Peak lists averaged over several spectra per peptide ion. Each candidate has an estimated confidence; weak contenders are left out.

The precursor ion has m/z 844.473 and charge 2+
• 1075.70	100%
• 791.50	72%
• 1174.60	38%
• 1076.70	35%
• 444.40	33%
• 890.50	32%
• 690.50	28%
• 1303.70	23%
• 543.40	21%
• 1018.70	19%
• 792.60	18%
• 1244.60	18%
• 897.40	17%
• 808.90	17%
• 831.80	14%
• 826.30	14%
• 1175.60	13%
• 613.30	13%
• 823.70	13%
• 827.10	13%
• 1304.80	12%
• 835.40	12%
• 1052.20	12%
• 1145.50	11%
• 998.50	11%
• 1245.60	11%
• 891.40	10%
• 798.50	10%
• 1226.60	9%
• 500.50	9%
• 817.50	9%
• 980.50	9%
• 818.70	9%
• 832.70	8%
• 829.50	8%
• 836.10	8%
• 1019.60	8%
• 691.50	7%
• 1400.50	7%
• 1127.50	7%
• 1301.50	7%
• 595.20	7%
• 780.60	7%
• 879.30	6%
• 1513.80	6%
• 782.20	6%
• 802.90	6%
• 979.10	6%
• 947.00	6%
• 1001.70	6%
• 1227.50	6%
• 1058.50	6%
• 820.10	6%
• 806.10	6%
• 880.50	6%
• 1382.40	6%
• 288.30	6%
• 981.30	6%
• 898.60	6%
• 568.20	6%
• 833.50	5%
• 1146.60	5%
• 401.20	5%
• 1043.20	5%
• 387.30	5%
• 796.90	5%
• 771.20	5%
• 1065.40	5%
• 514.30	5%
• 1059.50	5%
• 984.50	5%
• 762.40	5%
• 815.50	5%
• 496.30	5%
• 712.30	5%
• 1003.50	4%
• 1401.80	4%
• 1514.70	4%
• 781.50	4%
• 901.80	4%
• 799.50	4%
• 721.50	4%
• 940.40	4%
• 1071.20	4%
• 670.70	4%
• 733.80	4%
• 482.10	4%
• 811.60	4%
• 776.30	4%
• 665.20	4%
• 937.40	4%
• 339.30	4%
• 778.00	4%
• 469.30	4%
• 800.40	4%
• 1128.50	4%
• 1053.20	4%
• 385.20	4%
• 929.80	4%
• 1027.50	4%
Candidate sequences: {"IDGVEVGQVTFVGVLR": 0.99}
Mods: none
Molecular formula: C76H126N20O23
Matched intensity: 64%
Bond coverage: 12 of 15
Protein match: Replication factor A protein 2 (ssb2, Q92373)
Location: 72-87
Order taken from the database: I1-V4
Identified fragments: [(288.30, "y(2)"), (387.30, "y(3)"), (444.40, "y(4)"), (543.40, "y(5)"), (690.50, "y(6)"), (791.50, "y(7)"), (890.50, "y(8)"), (1018.70, "y(9)"), (1075.70, "y(10)"), (1174.60, "y(11)"), (1303.70, "y(12)"), (385.20, "b(4)"), (514.30, "b(5)"), (613.30, "b(6)"), (798.50, "b(8)"), (897.40, "b(9)"), (998.50, "b(10)"), (1145.50, "b(11)"), (1244.60, "b(12)"), (1513.80, "b(15)"), (1058.50, "y(10)-NH3"), (496.30, "b(5)-H2O"), (595.20, "b(6)-H2O"), (980.50, "b(10)-H2O"), (1127.50, "b(11)-H2O"), (1226.60, "b(12)-H2O"), (835.40, "precursor-H2O²⁺"), (691.50, "y(6) iso1"), (792.60, "y(7) iso1"), (799.50, "b(8) iso1"), (891.40, "y(8) iso1"), (898.60, "b(9) iso1"), (1019.60, "y(9) iso1"), (1059.50, "y(10)-NH3 iso1"), (1076.70, "y(10) iso1"), (1146.60, "b(11) iso1"), (1175.60, "y(11) iso1"), (1245.60, "b(12) iso1"), (1304.80, "y(12) iso1"), (1514.70, "b(15) iso1")]

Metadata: The specimen is from Schizosaccharomyces pombe. Fragmented using CID. Fragment tolerance: 0.5 m/z.